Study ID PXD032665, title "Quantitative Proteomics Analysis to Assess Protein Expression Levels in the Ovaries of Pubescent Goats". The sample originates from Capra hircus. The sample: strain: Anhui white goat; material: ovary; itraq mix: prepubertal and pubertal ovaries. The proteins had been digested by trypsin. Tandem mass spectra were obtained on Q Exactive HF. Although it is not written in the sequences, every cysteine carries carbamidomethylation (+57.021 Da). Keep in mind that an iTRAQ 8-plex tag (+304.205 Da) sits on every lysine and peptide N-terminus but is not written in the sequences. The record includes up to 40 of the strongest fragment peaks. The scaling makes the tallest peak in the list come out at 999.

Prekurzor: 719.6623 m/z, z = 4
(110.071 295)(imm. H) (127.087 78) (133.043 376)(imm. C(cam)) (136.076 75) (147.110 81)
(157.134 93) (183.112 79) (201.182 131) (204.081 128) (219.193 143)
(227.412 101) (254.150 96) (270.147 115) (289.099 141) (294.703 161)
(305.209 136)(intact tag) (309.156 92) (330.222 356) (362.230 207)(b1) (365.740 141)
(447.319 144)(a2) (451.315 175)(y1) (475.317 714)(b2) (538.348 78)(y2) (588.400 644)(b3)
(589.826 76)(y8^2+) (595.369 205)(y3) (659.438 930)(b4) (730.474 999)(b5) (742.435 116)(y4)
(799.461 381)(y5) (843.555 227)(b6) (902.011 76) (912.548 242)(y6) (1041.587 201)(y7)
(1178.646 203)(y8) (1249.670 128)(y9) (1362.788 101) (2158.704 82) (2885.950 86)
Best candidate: GLIAAICAGPTALLAHEIGFGSK
Confidence in the match: firm
Molecular formula: C116[13C]14H215N33[15N]2O35S
Calculated monoisotopic mass: 2874.6251 Da
Mass error: -1.7 ppm
Matched intensity: 73%
Bonds covered: 15 of 22
Neutral mass: 2874.620 Da
Residues the ladder does not order: C7-L14